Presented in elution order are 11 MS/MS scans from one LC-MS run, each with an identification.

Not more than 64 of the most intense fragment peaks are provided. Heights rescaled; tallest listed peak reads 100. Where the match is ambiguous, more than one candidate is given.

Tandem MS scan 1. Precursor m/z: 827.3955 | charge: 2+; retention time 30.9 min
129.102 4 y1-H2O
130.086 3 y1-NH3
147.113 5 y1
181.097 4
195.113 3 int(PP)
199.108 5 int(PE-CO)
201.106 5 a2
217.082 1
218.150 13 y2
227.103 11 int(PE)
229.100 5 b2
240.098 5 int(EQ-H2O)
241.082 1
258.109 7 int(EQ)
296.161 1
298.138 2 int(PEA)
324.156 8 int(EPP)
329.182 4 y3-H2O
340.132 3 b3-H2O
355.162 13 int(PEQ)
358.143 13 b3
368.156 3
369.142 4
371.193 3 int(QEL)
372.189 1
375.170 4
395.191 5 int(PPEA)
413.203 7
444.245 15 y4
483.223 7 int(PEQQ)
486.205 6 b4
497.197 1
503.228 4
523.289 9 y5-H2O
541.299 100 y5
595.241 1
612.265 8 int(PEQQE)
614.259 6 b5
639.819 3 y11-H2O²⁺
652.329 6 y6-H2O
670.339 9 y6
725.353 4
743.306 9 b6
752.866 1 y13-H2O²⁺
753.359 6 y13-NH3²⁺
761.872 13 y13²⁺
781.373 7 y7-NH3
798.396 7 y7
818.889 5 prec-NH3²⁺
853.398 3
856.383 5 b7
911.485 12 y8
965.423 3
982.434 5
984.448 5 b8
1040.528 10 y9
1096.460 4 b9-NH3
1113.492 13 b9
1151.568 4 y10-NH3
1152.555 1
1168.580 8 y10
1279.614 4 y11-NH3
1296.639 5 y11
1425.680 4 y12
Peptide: MPEQQELQEPPEAK, 99%

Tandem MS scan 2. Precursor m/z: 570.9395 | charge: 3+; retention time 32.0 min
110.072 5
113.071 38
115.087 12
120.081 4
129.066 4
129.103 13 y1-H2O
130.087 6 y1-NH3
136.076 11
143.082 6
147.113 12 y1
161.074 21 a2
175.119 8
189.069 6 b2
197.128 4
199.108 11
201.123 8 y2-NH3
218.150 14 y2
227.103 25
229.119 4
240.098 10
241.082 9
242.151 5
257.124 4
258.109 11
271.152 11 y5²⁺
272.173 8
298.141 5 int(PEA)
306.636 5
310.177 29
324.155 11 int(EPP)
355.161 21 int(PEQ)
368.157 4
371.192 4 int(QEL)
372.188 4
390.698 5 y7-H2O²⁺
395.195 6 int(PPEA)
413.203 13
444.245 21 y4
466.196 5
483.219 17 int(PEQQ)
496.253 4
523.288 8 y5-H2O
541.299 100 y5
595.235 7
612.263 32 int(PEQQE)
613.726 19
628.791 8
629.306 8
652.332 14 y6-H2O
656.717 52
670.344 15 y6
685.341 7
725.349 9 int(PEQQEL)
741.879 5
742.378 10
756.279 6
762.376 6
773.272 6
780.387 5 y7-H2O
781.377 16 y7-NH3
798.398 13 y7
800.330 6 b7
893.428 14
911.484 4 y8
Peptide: GMPEQQELQEPPEAK, 99%

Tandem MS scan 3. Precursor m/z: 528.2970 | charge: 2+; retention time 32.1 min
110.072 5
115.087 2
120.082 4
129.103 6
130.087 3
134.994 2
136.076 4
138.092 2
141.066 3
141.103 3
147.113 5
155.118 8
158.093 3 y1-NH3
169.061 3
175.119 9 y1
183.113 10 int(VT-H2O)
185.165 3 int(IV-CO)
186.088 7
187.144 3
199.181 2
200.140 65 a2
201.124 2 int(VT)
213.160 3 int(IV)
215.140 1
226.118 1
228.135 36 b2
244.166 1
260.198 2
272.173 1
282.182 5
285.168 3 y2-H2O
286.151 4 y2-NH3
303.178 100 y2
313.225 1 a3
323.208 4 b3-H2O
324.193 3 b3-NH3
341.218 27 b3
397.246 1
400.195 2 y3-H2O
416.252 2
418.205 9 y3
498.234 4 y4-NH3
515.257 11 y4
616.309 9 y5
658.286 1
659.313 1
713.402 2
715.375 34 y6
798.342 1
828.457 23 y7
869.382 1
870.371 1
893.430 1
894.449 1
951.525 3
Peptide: NLIVTPN(+0.98)QR, 99%

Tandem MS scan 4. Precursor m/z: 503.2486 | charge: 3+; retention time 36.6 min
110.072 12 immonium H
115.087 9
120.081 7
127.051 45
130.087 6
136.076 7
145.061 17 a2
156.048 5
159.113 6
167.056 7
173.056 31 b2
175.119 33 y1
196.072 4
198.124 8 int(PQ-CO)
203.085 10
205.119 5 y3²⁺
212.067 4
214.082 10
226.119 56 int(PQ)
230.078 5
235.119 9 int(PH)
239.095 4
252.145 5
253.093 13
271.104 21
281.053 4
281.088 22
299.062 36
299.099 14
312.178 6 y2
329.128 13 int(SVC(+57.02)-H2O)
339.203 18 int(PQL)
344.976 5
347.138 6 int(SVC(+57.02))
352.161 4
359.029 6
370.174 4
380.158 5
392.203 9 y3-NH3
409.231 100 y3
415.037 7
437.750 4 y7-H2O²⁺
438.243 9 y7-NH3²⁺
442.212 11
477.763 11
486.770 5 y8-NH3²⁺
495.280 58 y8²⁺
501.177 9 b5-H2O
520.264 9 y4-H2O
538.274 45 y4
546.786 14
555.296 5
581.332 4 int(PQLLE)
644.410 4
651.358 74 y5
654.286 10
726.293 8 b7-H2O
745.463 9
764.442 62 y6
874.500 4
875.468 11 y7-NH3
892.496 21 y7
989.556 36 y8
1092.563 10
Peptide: N(+0.98)GSVC(+57.02)PQLLEPHR, 99%

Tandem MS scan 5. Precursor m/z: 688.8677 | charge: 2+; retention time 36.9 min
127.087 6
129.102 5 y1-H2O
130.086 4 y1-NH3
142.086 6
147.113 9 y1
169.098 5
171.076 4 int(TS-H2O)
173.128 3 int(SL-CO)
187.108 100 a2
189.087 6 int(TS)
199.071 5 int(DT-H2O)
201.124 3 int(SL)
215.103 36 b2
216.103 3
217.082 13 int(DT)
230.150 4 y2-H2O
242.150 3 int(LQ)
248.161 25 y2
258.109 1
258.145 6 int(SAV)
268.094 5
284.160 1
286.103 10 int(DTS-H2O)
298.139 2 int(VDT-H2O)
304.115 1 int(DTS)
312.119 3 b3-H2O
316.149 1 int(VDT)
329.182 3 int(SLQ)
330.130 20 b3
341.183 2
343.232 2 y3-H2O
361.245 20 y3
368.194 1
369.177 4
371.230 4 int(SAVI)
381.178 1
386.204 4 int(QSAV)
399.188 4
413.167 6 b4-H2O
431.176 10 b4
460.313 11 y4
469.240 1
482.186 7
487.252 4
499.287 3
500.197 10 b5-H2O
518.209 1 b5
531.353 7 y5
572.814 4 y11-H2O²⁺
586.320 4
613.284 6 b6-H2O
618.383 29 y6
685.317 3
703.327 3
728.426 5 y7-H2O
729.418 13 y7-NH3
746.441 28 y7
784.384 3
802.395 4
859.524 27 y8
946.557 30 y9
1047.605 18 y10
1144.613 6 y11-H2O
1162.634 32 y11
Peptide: DVDTSLQSAVITK, 99%

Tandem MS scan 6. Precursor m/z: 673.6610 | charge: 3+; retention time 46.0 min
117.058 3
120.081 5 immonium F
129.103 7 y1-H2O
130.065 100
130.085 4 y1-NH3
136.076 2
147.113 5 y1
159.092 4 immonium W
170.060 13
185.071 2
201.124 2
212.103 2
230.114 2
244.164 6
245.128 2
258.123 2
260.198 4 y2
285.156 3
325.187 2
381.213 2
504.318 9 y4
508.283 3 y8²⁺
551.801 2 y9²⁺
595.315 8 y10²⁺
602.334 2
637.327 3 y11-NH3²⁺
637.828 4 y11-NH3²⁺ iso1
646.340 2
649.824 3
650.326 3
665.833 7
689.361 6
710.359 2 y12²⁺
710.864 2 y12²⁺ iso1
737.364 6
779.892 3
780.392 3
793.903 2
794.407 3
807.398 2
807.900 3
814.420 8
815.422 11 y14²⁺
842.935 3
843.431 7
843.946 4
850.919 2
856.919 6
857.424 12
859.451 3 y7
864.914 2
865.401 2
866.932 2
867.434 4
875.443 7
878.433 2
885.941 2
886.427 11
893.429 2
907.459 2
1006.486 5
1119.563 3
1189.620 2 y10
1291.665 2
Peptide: (+43.01)-WC(+57.02)PLETSSRPEEPFLK, 99%

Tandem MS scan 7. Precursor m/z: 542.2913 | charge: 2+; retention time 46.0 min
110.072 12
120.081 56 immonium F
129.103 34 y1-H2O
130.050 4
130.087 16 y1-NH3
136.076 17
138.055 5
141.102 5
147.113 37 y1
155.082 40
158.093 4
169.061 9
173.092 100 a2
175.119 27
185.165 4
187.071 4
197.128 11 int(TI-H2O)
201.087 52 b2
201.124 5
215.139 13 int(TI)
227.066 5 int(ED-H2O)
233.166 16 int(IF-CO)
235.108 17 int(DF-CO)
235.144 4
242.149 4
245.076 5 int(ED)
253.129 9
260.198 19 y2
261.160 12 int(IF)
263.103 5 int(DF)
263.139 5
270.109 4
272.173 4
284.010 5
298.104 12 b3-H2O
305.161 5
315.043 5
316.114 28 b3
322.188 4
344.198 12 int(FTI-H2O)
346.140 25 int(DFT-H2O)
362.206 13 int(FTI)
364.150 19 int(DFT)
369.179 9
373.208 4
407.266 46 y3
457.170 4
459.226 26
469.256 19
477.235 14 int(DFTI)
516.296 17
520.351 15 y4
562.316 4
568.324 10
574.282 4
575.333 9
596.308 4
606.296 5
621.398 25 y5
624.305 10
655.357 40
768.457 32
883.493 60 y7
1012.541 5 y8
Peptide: AEDFTIFIK, 99%

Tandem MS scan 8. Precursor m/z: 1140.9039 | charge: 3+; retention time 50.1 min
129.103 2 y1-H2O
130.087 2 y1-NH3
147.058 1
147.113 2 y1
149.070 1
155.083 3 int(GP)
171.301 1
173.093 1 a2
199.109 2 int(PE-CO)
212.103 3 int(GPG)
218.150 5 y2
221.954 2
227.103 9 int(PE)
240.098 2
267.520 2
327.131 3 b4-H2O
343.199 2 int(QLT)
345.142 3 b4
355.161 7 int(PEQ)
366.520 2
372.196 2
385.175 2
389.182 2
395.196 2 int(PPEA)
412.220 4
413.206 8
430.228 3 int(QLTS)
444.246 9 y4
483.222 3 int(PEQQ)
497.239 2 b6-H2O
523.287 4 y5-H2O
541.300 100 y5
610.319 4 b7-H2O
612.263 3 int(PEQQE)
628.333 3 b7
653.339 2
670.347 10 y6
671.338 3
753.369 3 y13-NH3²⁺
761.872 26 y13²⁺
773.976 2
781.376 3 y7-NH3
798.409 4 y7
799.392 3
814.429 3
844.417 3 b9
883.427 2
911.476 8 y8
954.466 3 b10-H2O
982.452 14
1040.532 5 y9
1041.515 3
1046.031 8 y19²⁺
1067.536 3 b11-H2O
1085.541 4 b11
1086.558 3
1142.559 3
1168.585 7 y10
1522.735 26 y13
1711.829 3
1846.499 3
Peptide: EASGLGLSEQLTSGPGLLGMPEQQELQEPPEAK, 90%

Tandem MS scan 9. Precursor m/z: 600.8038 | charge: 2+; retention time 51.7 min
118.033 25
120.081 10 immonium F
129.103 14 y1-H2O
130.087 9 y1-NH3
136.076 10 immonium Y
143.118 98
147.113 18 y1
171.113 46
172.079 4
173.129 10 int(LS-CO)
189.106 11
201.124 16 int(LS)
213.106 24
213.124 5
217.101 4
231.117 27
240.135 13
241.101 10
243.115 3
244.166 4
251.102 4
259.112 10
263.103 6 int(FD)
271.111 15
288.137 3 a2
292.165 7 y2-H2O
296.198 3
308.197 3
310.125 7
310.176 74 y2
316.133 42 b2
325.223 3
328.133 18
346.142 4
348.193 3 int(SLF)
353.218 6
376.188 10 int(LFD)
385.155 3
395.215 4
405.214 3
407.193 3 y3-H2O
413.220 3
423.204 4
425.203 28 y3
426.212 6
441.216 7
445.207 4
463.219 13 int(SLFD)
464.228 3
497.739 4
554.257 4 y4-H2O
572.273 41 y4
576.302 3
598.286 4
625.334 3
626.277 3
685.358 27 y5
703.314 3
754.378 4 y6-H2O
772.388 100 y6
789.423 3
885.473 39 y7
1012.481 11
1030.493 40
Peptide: (+42.01)-LC(+57.02)LSLFDYK, 99%

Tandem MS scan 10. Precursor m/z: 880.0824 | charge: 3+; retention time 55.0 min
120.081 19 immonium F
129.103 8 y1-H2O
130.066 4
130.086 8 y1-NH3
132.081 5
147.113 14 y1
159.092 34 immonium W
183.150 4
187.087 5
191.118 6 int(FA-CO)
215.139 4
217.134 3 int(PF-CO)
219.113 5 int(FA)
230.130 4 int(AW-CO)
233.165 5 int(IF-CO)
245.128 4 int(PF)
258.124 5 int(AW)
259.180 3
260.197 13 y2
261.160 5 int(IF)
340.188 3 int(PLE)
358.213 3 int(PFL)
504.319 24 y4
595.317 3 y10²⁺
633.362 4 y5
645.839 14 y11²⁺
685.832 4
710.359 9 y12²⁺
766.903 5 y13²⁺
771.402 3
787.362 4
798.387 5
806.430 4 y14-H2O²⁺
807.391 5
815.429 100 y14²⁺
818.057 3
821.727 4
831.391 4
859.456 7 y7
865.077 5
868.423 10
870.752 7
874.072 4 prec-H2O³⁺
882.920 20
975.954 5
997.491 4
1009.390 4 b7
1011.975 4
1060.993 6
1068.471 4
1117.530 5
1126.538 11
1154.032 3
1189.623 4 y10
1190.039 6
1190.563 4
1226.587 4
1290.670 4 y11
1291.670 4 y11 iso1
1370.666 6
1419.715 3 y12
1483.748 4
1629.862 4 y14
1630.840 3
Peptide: (+42.01)-C(+57.02)EIFAWC(+57.02)PLETSSRPEEPFLK, 99%

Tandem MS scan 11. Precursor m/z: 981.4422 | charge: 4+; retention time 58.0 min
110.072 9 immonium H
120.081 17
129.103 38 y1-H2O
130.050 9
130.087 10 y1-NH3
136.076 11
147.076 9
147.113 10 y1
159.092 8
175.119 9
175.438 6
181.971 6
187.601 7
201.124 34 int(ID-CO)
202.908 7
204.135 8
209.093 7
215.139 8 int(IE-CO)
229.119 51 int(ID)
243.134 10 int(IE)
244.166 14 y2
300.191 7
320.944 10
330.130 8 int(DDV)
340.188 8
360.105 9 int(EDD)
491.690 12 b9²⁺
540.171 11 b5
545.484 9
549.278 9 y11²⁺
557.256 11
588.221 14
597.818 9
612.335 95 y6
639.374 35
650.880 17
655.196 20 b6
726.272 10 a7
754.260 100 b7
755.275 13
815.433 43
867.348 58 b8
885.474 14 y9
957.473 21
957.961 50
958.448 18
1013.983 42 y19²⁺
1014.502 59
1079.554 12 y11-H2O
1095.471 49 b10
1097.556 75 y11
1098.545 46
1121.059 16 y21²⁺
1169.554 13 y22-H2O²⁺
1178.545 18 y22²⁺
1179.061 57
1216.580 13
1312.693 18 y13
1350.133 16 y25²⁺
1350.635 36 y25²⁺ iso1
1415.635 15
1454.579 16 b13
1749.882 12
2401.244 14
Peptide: DGHDDDVIDIEDDLDDVIEEVEDSKPDTTAPPSSPK, 90%

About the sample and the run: Species: Homo sapiens. How were the ions fragmented? By HCD.